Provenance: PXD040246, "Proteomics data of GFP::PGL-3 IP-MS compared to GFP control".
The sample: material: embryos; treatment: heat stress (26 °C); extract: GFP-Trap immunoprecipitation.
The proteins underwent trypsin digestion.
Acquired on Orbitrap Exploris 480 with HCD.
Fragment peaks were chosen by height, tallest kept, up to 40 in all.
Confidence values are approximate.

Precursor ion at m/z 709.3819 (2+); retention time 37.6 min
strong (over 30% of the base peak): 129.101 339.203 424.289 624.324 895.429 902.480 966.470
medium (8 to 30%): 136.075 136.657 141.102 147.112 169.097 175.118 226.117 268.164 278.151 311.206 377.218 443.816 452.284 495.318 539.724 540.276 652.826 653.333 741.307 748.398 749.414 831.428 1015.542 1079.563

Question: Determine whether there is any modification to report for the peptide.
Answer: Yes. Mods: oxidation on M7.

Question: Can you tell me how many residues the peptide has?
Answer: Peptide length = 14 residues.

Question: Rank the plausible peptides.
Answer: LGPALAM[Oxidation]GNTVVMK
Posterior probability: 99%

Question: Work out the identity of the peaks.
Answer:
624.324 → y12²⁺
966.470 → y9
895.429 → y8
339.203 → b4
129.101 → y1-H2O
424.289 → a5
311.206 → a4
748.398 → y7
1079.563 → y10
278.151 → y2
268.164 → b3
147.112 → y1
377.218 → y3
653.333 → y13²⁺ 13C
452.284 → b5
540.276 → y10²⁺
169.097 → internal PA
226.117 → internal GPA
831.428 → y8-CH4SO
652.826 → y13²⁺
141.102 → internal PA-CO